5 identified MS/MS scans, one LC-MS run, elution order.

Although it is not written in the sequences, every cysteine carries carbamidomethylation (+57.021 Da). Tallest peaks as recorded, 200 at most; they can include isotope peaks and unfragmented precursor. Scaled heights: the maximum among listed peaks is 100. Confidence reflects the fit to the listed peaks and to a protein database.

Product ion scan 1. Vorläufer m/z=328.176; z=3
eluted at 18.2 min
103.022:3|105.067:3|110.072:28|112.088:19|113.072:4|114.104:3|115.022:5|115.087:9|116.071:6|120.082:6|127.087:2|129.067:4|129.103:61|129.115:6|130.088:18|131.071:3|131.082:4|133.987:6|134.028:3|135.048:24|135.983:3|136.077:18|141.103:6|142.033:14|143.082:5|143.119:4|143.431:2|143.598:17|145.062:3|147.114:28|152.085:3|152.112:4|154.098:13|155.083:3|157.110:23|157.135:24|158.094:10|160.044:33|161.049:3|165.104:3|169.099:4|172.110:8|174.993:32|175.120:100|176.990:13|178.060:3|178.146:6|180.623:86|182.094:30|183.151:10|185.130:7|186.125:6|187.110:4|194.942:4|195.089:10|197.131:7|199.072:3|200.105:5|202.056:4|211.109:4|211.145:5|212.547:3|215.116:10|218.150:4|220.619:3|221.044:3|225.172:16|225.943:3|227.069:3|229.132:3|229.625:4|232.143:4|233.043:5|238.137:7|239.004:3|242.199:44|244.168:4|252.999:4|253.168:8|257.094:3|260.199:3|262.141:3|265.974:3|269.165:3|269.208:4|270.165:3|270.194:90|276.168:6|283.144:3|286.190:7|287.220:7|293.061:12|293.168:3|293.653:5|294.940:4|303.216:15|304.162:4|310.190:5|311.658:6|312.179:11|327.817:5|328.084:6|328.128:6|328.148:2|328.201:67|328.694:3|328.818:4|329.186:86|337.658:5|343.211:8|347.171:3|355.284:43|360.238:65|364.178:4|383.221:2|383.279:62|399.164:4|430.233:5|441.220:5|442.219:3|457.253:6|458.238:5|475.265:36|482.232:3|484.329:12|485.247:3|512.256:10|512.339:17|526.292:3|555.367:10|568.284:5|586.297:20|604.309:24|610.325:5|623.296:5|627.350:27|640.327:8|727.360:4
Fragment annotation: 175.120 y1 +R | 312.179 y2 +H | 441.220 y3 +E | 512.256 y4 +A | 640.327 y5 +Q | 727.360 y6 +S | 364.178 y6²⁺ | 185.130 b2 +AL | 157.110 y1-H2O | 158.094 y1-NH3 | 623.296 y5-NH3 | 311.658 y5-H2O²⁺ | 157.135 a2 | 110.072 imm. H | 112.088 imm. R-NH3 | 129.115 imm. R
ID: ALASQAEHR
Probability correct: 0.99
Intensity explained: 16% | Measured neutral mass: 981.506 Da

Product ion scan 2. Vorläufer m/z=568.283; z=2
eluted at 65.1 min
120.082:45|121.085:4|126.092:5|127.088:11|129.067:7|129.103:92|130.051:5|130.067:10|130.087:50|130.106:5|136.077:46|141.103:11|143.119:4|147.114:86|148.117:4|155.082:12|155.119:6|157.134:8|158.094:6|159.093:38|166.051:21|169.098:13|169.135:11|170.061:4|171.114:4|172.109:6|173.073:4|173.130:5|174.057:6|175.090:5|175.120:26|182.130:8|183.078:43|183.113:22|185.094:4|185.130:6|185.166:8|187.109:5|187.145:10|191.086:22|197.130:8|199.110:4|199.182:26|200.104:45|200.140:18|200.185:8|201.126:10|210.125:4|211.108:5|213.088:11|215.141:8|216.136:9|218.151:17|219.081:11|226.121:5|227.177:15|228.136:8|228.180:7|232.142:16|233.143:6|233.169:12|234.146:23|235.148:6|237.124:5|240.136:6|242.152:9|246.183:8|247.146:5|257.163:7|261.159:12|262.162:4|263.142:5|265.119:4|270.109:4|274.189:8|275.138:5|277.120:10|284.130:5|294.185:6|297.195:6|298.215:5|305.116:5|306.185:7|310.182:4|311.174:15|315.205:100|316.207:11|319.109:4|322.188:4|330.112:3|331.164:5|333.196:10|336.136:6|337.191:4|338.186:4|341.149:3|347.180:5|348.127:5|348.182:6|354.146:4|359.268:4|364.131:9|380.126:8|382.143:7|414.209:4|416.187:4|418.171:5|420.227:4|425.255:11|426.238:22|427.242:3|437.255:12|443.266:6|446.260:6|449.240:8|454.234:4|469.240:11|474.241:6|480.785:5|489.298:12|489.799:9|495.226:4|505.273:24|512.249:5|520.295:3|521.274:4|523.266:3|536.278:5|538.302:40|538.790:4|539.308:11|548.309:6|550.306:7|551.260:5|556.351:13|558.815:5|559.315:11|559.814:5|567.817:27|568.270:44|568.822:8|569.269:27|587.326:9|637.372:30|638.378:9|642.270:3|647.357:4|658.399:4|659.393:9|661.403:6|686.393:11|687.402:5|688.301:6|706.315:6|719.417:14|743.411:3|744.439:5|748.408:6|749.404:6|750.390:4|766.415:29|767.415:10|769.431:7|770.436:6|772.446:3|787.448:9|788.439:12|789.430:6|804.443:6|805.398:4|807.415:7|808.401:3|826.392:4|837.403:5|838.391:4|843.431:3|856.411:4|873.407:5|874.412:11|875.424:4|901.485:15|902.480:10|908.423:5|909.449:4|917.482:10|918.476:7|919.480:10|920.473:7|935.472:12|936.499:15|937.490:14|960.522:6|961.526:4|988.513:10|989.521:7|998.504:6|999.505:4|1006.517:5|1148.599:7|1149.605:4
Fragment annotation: 147.114 y1 +K | 246.183 y2 +V | 359.268 y3 +L | 659.393 y6 +GGW | 788.439 y7 +E | 917.482 y8 +E | 988.513 y9 +A | 219.081 b2 +M[Oxidation]A | 348.127 b3 +E | 129.103 y1-H2O | 130.087 y1-NH3 | 155.082 b2-CH4SO | 330.112 b3-H2O | 191.086 a2 | 536.278 prec-CH4SO²⁺ | 159.093 imm. W | 148.117 y1+i | 989.521 y9+i
ID: M[Oxidation]AEEGGWLVK
Probability correct: 0.90
Intensity explained: 18% | Measured neutral mass: 1134.551 Da

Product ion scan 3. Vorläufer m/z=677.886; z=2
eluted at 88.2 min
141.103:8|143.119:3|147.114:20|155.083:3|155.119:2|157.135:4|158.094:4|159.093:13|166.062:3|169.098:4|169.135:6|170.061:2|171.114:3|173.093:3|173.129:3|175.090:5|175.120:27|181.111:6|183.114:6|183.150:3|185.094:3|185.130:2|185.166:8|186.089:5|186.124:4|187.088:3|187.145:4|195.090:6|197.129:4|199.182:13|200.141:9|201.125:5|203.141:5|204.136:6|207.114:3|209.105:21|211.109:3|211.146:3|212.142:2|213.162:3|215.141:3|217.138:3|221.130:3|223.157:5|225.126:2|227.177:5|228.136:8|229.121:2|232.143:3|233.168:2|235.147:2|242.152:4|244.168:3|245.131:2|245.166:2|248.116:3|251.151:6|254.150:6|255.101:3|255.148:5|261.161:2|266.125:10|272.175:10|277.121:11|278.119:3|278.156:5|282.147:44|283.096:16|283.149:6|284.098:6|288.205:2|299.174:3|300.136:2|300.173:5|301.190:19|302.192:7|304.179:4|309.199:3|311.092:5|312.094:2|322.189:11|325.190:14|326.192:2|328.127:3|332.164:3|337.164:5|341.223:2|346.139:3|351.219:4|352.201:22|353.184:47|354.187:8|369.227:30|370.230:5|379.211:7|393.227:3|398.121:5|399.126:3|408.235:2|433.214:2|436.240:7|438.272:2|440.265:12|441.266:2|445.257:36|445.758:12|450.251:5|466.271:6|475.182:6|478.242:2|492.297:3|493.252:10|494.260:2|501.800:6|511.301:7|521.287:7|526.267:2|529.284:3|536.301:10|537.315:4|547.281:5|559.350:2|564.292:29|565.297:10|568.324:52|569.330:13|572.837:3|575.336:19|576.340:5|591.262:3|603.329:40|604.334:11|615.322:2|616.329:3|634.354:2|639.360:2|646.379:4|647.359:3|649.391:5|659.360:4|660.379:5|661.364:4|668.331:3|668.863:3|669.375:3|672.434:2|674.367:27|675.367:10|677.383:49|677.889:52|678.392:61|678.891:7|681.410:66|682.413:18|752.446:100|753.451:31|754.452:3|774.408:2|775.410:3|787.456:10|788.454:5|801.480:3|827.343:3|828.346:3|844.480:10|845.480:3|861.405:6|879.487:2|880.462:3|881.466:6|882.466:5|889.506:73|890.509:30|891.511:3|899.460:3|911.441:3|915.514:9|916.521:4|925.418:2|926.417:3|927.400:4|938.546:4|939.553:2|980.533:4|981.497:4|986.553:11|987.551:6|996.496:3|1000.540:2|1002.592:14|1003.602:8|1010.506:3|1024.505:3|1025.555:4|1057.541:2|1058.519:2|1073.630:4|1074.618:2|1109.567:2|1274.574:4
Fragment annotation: 175.120 y1 +R | 272.175 y2 +P | 369.227 y3 +P | 440.265 y4 +A | 511.301 y5 +A | 568.324 y6 +G | 681.410 y7 +L | 752.446 y8 +A | 889.506 y9 +H | 445.257 y9²⁺ | 1002.592 y10 +L | 501.800 y10²⁺ | 1073.630 y11 +A | 537.315 y11²⁺ | 572.837 y12²⁺ +A | 211.109 b2 +[Gln->pyro-Glu]-QV | 282.147 b3 +A | 353.184 b4 +A | 466.271 b5 +L | 603.329 b6 +H | 674.367 b7 +A | 787.456 b8 +L | 844.480 b9 +G | 915.514 b10 +A | 986.553 b11 +A | 158.094 y1-NH3 | 255.148 y2-NH3 | 351.219 y3-H2O | 352.201 y3-NH3 | 183.114 a2 | 254.150 a3 | 325.190 a4 | 438.272 a5 | 575.336 a6 | 669.375 prec-NH3²⁺ | 677.889 prec²⁺ | 141.103 AP-CO internal | 143.119 VA-CO internal | 157.135 AL-CO internal | 169.098 AP internal | 171.114 VA internal | 181.111 HA-CO internal | 185.130 AL internal | 209.105 HA internal | 223.157 LH-CO internal | 242.152 VAA internal | 251.151 LH internal | 322.189 ALH internal | 379.211 HALG internal | 393.227 AALH internal | 283.149 b3+i | 326.192 a4+i | 354.187 b4+i | 370.230 y3+i | 441.266 y4+i | 445.758 y9²⁺+i | 569.330 y6+i | 576.340 a6+i | 604.334 b6+i | 675.367 b7+i | 678.392 prec²⁺+i | 678.891 prec²⁺+2i | 682.413 y7+i | 753.451 y8+i | 754.452 y8+2i | 788.454 b8+i | 845.480 b9+i | 890.509 y9+i | 891.511 y9+2i | 916.521 b10+i | 987.551 b11+i | 1003.602 y10+i
ID: [Gln->pyro-Glu]-QVAALHALGAAPPR
Probability correct: 0.99
Intensity explained: 64% | Measured neutral mass: 1353.757 Da

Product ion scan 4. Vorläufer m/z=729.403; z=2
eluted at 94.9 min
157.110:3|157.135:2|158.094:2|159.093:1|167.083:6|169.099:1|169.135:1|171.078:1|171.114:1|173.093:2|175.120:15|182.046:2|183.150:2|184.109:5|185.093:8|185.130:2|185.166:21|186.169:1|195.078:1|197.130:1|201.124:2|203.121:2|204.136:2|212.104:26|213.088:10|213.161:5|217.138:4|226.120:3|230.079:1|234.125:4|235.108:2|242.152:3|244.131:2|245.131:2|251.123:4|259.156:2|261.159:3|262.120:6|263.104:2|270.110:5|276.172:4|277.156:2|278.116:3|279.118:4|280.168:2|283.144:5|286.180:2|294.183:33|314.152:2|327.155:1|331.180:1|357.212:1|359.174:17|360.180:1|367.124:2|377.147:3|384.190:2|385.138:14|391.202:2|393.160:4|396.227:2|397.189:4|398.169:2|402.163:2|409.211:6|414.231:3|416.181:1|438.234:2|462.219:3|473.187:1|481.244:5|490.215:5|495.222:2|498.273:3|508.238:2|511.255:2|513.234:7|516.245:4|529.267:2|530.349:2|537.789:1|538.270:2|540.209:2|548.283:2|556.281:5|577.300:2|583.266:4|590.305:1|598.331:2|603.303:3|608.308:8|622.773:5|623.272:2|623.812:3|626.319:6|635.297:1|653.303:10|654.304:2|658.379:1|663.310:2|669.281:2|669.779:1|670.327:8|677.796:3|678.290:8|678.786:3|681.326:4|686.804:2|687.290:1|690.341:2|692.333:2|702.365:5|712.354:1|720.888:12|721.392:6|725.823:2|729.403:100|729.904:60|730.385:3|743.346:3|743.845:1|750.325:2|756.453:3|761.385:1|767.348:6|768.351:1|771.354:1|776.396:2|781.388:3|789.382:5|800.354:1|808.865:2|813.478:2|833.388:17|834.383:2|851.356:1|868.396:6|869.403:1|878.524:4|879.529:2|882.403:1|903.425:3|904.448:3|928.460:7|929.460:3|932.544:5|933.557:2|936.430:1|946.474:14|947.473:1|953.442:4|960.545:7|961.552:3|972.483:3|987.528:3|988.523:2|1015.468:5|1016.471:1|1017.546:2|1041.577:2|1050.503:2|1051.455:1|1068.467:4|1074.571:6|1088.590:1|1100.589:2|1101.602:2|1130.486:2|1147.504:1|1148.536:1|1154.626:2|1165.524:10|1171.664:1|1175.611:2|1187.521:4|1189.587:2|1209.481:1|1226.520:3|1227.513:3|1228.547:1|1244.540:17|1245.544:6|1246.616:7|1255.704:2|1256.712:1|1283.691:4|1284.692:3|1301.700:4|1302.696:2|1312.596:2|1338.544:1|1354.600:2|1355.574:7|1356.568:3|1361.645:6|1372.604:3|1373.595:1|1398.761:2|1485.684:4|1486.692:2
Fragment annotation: 175.120 y1 +R | 498.273 y4 +PPE | 702.365 y6 +GF | 928.460 y8 +PE | 1301.700 y11 +FLL | 530.349 b4 | 756.453 b6 +PE | 813.478 b7 +G | 960.545 b8 +F | 1283.691 b11 +PPE | 157.110 y1-H2O | 158.094 y1-NH3 | 384.190 y3-NH3 | 481.244 y4-NH3 | 932.544 a8 | 720.888 prec-NH3²⁺ | 729.403 prec²⁺ | 721.392 prec-NH3²⁺+i | 729.904 prec²⁺+i | 929.460 y8+i | 961.552 b8+i | 1284.692 b11+i | 1302.696 y11+i
ID: RFLLPEGFPPER
Probability correct: 0.90
Intensity explained: 29% | Measured neutral mass: 1456.791 Da

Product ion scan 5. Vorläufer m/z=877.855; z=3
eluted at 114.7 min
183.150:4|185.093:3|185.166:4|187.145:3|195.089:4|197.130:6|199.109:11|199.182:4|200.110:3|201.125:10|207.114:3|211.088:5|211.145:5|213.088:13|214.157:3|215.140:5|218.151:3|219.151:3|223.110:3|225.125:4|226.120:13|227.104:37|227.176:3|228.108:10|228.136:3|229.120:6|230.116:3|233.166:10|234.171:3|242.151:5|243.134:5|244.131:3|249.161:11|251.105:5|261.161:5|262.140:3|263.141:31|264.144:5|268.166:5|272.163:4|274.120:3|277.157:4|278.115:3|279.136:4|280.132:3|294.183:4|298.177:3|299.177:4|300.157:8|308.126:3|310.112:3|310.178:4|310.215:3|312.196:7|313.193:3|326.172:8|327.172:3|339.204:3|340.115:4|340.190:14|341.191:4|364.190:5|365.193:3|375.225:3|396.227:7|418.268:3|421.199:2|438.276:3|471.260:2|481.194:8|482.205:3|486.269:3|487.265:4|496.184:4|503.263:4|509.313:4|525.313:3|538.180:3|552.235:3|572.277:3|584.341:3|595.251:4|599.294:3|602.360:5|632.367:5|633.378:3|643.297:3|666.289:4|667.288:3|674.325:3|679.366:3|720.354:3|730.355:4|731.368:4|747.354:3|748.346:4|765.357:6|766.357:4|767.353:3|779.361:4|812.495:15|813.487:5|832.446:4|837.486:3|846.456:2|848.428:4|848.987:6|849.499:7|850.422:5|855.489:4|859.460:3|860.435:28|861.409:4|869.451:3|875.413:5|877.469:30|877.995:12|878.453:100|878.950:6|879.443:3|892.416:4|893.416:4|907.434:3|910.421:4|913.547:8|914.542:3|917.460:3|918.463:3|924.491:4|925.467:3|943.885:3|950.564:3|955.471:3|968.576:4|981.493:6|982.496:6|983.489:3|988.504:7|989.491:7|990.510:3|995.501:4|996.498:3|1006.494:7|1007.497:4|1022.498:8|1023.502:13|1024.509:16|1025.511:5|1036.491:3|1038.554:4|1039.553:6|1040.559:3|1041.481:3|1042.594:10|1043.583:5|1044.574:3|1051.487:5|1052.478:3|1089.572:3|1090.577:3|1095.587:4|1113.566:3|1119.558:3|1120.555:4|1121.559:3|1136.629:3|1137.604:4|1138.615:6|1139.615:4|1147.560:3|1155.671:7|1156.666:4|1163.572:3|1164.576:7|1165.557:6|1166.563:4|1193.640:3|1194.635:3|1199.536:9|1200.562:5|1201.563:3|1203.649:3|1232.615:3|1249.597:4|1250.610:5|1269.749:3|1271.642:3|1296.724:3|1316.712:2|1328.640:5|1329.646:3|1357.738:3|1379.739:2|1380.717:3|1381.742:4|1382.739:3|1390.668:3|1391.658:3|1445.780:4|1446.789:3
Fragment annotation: 262.140 y2 +DK | 375.225 y3 +L | 602.360 y5 +VQ | 812.495 y7 +PI | 913.547 y8 +T | 1042.594 y9 +E | 1155.671 y10 +L | 201.125 b2 +SL | 272.163 b3 +A | 855.489 b9 | 968.576 b10 +L | 244.131 y2-H2O | 486.269 y4-NH3 | 584.341 y5-H2O | 525.313 b6-H2O | 837.486 b9-H2O | 950.564 b10-H2O | 1156.666 y10+i
ID: SLATGIQLALPAVQLLETPIVQLDK
Probability correct: 0.90
Intensity explained: 9% | Measured neutral mass: 2630.543 Da

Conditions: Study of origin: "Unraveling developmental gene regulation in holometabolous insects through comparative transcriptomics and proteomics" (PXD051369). The sample derives from Bombyx mori. The peptides come from proteins digested with trypsin. Spectra were recorded on Orbitrap Exploris 480 using HCD fragmentation.